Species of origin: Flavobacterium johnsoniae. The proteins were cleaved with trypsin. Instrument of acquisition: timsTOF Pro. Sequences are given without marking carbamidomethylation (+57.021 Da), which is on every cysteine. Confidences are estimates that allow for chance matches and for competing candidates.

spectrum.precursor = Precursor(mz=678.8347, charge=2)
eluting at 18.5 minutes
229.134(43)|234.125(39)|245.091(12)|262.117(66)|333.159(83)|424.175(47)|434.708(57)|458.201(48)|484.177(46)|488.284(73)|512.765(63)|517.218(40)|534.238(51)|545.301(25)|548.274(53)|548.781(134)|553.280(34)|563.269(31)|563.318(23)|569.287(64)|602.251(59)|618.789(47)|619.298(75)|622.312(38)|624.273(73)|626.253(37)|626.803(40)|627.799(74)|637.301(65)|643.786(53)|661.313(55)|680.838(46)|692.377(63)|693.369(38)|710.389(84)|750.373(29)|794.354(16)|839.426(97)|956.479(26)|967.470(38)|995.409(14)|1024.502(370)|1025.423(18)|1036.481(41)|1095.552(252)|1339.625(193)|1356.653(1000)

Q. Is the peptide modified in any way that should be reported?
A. No modifications to list.

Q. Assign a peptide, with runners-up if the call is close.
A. NFAGQEFGSGSKK
ID confidence: 0.99

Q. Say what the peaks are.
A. 234.125 a(2); 245.091 b(2)-NH3; 262.117 b(2); 333.159 b(3); 488.284 y(5)-H2O; 512.765 y(10) 2+; 545.301 y(6)-H2O; 548.274 y(11) 2+; 563.318 y(6); 692.377 y(7)-H2O; 693.369 y(7)-NH3; 710.389 y(7); 794.354 b(7); 839.426 y(8); 967.470 y(9); 995.409 b(10); 1024.502 y(10); 1095.552 y(11); 1356.653 precursor

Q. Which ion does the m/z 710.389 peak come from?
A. m/z 710.389 is labelled y(7), which refers to the last 7 residues (FGSGSKK), charge 1+.

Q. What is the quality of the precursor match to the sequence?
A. The m/z should be 678.8308 in theory, so the error is +5.8 ppm.

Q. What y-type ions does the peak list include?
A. y6, y7, y8, y9, y10 and y11.

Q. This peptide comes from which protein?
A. DUF4403 family protein (SAMN05444388_101247, A0A1M5G568), residues 310 to 322; number of other genes with the same peptide: 1.